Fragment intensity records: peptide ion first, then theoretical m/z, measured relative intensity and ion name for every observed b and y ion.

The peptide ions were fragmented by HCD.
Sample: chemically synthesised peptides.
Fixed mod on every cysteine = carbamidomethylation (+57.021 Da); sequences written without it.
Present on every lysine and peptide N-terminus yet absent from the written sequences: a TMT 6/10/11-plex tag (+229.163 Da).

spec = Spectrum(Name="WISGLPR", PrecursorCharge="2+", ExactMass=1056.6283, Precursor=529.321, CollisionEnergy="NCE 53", m_z=[175.119, 272.172, 416.250, 442.277, 616.366, 642.393, 673.387], rel_int=[656, 771, 1000, 98, 475, 115, 410], label=["y1", "y2", "b1", "y4", "b3", "y6", "b4"])

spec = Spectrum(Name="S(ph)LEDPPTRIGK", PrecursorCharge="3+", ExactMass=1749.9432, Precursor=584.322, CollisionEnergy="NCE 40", m_z=[376.276, 397.169, 433.297, 450.795, 499.321, 546.381, 639.295, 754.322], rel_int=[20, 30, 60, 30, 1000, 50, 10, 50], label=["y1", "b1", "y2", "y6^2", "y7^2", "y3", "b3", "b4"])

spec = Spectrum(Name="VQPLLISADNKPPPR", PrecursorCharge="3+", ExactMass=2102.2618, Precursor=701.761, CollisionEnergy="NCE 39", m_z=[175.119, 272.172, 329.239, 369.224, 412.271, 457.297, 466.277, 469.293, 526.806, 554.350, 562.325, 605.841, 662.383, 667.434, 718.925, 775.467, 780.518, 819.503, 823.535, 823.993, 868.030, 888.022, 893.602, 937.578, 965.082, 980.634, 1052.605, 1123.642, 1166.698, 1210.674, 1280.741, 1323.758, 1436.842, 1549.926], rel_int=[190, 80, 680, 130, 70, 1000, 730, 880, 40, 50, 30, 90, 90, 320, 50, 30, 280, 190, 20, 250, 20, 50, 80, 150, 40, 20, 50, 40, 80, 150, 20, 80, 30, 10], label=["y1", "y2", "b1", "y3", "y5^2", "b2", "y4", "y6^2", "y7^2", "b3", "y8^2", "y9^2", "y10^2", "b4", "y11^2", "y12^2", "b5", "b11^2", "y5", "y13^2", "b12^2", "y14^2", "b6", "y6", "b14^2", "b7", "y7", "y8", "b9", "y9", "b10", "y10", "y11", "y12"])

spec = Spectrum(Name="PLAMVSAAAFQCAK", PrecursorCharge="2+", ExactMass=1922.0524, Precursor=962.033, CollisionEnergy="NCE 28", m_z=[376.276, 440.307, 447.313, 511.344, 607.344, 642.385, 735.402, 741.453, 828.485, 882.471, 899.522, 1024.545, 1041.596, 1095.582, 1182.614, 1188.665, 1281.682, 1316.723, 1412.723], rel_int=[1000, 570, 270, 790, 370, 790, 350, 950, 350, 440, 270, 310, 330, 230, 530, 120, 170, 90, 150], label=["y1", "b2", "y2", "b3", "y3", "b4", "y4", "b5", "b6", "y5", "b7", "y7", "b9", "y8", "y9", "b10", "y10", "b11", "y11"])

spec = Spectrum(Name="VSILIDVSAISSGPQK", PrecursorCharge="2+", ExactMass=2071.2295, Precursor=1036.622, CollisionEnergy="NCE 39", m_z=[329.239, 376.276, 416.271, 529.355, 601.387, 642.439, 658.409, 745.441, 755.523, 832.473, 870.550, 945.557, 969.618, 1016.594, 1056.650, 1103.626, 1127.687, 1202.694, 1240.771, 1317.721, 1327.803, 1414.835, 1430.805, 1543.889], rel_int=[550, 860, 930, 1000, 510, 870, 640, 340, 370, 670, 980, 240, 220, 150, 270, 250, 190, 300, 130, 220, 70, 60, 120, 90], label=["b1", "y1", "b2", "b3", "y3", "b4", "y4", "y5", "b5", "y6", "b6", "y7", "b7", "y8", "b8", "y9", "b9", "y10", "b10", "y11", "b11", "b12", "y12", "y13"])

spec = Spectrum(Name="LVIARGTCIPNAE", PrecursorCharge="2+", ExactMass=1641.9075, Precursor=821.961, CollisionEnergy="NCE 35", m_z=[148.060, 219.098, 333.140, 343.254, 420.287, 430.193, 442.323, 470.811, 543.277, 550.826, 555.407, 607.368, 626.444, 655.894, 712.916, 748.434, 782.545, 940.614, 1017.478, 1088.515, 1100.645, 1201.599, 1213.729, 1300.668], rel_int=[110, 80, 110, 860, 20, 990, 420, 40, 50, 650, 230, 500, 130, 260, 1000, 360, 50, 30, 30, 110, 140, 200, 260, 220], label=["y1", "y2", "y3", "b1", "b6^2", "y4", "b2", "b7^2", "y5", "b8^2", "b3", "b9^2", "b4", "b10^2", "b11^2", "b12^2", "b5", "b7", "y9", "y10", "b8", "y11", "b9", "y12"])

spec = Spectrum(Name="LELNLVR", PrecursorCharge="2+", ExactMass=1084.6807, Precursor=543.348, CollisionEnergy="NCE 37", m_z=[175.119, 274.187, 343.254, 387.271, 472.297, 501.314, 585.381, 614.398, 699.424, 743.441, 812.508, 911.576], rel_int=[830, 50, 150, 40, 350, 50, 260, 250, 1000, 230, 580, 200], label=["y1", "y2", "b1", "y3", "b2", "y4", "b3", "y5", "b4", "y6", "b5", "b6"])

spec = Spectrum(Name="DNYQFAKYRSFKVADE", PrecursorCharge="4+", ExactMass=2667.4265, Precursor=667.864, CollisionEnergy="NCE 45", m_z=[148.060, 263.087, 334.124, 345.197, 459.240, 548.968, 590.830, 591.342, 622.303, 672.361, 737.405, 744.898, 750.362, 775.419, 790.451, 886.509, 897.430, 937.519, 939.999, 960.043, 968.468, 1024.551, 1105.604, 1180.652], rel_int=[160, 170, 20, 760, 1000, 30, 10, 20, 320, 30, 20, 30, 280, 20, 80, 20, 100, 40, 60, 20, 70, 60, 40, 20], label=["y1", "y2", "y3", "b1", "b2", "b9^3", "y8^2", "y11^3", "b3", "y9^2", "y14^3", "b8^2", "b4", "y15^3", "y5", "y11^2", "b5", "y6", "b11^2", "y12^2", "b6", "y7", "y14^2", "y8"])

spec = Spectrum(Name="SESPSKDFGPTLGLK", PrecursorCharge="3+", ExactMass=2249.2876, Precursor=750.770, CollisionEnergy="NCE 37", m_z=[317.202, 376.276, 429.287, 446.245, 489.360, 533.277, 537.813, 546.381, 595.327, 659.465, 668.861, 697.372, 717.362, 745.898, 760.513, 767.474, 796.422, 810.990, 852.964, 857.566, 859.516, 881.475, 903.032, 914.587, 938.017, 967.554, 1061.656, 1074.620, 1176.683, 1189.646, 1336.715, 1393.736], rel_int=[110, 350, 20, 270, 100, 200, 90, 430, 1000, 170, 180, 290, 40, 40, 70, 30, 160, 20, 110, 210, 190, 180, 150, 220, 70, 60, 240, 10, 60, 80, 20, 30], label=["b1", "y1", "y6^2", "b2", "y2", "b3", "b6^2", "y3", "b7^2", "y4", "b8^2", "b9^2", "b5", "b10^2", "y5", "y10^2", "b11^2", "y11^2", "b12^2", "y6", "y12^2", "b13^2", "y13^2", "y7", "b14^2", "y14^2", "y8", "b6", "y9", "b7", "b8", "b9"])

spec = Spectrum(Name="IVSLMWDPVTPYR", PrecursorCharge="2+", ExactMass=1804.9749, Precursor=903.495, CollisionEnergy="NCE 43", m_z=[175.119, 343.254, 435.235, 442.323, 529.355, 536.283, 642.439, 732.404, 773.479, 1074.586, 1463.735], rel_int=[220, 470, 150, 230, 280, 40, 200, 1000, 140, 120, 30], label=["y1", "b1", "y3", "b2", "b3", "y4", "b4", "y6", "b5", "b7", "y12"])

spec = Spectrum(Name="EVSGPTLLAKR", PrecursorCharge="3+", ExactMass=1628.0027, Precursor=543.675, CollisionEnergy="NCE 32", m_z=[175.119, 359.213, 458.281, 542.856, 545.313, 602.335, 635.906, 716.498, 727.953, 800.435, 913.519, 1026.603], rel_int=[778, 444, 222, 333, 222, 556, 1000, 111, 889, 556, 444, 111], label=["y1", "b1", "b2", "y8^2", "b3", "b4", "y10^2", "y4", "b10^2", "b6", "b7", "b8"])

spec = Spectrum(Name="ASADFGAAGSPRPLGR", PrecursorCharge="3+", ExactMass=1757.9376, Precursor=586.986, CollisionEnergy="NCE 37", m_z=[175.119, 221.642, 232.140, 301.207, 345.224, 348.219, 388.239, 391.735, 420.246, 442.277, 455.764, 459.276, 491.283, 519.794, 574.303, 593.328, 650.841, 659.341, 686.360, 695.431, 721.372, 729.876, 764.409, 778.393, 792.920, 839.485, 849.430, 910.522, 920.468, 977.489, 1038.580, 1064.521], rel_int=[260, 20, 50, 140, 10, 130, 80, 30, 40, 370, 50, 80, 30, 70, 950, 1000, 60, 80, 50, 30, 90, 190, 20, 420, 180, 30, 200, 20, 50, 40, 20, 30], label=["y1", "y4^2", "y2", "b1", "y3", "y6^2", "b2", "y7^2", "y8^2", "y4", "y9^2", "b3", "y10^2", "y11^2", "b4", "y12^2", "y13^2", "b12^2", "y14^2", "y6", "b5", "y15^2", "b14^2", "b6", "b15^2", "y8", "b7", "y9", "b8", "b9", "y11", "b10"])